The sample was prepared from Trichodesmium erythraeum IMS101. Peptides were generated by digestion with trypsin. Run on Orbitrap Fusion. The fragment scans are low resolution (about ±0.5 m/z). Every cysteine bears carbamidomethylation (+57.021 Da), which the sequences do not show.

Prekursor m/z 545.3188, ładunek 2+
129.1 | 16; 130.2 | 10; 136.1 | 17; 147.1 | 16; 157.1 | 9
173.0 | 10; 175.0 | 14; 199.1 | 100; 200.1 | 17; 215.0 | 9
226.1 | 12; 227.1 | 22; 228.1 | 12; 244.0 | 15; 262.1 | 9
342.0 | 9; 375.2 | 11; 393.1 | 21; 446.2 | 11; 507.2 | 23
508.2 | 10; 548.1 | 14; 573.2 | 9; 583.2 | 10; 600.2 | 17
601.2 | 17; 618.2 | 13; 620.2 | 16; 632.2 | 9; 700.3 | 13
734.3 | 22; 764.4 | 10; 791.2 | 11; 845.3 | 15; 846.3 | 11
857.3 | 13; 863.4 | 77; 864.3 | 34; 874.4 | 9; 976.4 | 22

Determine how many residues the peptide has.
9 residues.

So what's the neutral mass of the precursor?
Neutral mass: 1088.623 Da; formula: (m/z − 1.00728) × 2.

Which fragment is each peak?
147.1	y1
393.1	y3
507.2	y4
620.2	y5
734.3	y6
863.4	y7
976.4	y8
227.1	b2
583.2	b5
129.1	y1-H2O
375.2	y3-H2O
845.3	y7-H2O
199.1	a2
508.2	y4 isotope
864.3	y7 isotope

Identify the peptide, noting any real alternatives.
IIENINFVK
P(correct): 99%

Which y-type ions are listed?
y1, y3, y4, y5, y6, y7 and y8.

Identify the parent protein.
protein O-GlcNAc transferase (Tery_4945, Q10V65), residues 287 to 295.